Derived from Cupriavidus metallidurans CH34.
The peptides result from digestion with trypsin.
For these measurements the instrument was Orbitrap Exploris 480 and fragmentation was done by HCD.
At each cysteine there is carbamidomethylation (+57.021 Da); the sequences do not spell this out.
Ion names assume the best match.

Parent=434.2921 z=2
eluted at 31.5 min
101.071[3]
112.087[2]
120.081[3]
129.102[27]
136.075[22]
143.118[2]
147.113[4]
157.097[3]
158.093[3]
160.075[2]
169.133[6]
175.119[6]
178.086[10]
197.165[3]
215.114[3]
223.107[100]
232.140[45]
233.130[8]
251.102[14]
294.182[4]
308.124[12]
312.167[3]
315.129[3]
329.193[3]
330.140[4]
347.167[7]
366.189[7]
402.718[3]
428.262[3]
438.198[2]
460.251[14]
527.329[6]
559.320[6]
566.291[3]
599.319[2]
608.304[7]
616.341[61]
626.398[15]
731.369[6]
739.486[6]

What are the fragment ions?
175.12 y1 +R | 232.14 y2 +G | 329.19 y3 +P | 428.26 y4 +V | 527.33 y5 +V | 626.40 y6 +V | 739.49 y7 +I | 158.09 y1-NH3 | 215.11 y2-NH3 | 312.17 y3-NH3 | 112.09 imm(R-NH3)

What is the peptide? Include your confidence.
KIVVVPGR (0.99)
Likely also present: SYGVIDGR (2+), giving 251.10 b2 | 308.12 b3 | 347.17 y3 | 460.25 y4 | 559.32 y5 | 616.34 y6